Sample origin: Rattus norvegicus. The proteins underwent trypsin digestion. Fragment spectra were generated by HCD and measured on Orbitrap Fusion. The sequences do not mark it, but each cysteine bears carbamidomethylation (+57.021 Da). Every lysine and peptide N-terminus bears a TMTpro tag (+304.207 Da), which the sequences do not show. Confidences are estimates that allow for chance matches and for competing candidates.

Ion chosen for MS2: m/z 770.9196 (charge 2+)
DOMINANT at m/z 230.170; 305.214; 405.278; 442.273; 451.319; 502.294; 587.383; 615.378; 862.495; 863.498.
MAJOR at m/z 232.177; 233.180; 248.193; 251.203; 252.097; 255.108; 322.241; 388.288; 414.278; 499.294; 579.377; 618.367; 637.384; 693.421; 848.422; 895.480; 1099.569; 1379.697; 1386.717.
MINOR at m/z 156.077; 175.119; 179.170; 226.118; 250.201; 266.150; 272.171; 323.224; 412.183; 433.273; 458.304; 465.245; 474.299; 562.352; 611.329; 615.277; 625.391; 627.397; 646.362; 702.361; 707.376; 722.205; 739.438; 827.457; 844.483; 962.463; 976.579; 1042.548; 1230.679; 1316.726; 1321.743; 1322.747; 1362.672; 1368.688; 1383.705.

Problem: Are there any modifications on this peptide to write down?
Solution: Modifications to report: none.

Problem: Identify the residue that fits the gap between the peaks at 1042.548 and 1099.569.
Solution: Gap of 57.021 observed, consistent with residue mass 57.021 for glycine (G).

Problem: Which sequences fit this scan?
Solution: HGFSDNQK (99%)

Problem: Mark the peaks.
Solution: whole tag 305.21 | a1 414.28 | b1 442.27 | y1 451.32 | b2 499.29 | y2-17 562.35 | y2 579.38 | a3 618.37 | b3 646.36 | y3 693.42 | b5 848.42 | y5 895.48 | b6 962.46 | y6 1042.55 | y7 1099.57

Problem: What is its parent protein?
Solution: PEST proteolytic signal-containing nuclear protein (Pcnp, Q7TP40), residues 164 to 171 (other genes whose proteins hold it: 1).

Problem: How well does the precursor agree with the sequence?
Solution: A theoretical m/z of 770.9218 puts the error at -2.9 ppm.

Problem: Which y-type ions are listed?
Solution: y1, y2, y3, y5, y6 and y7.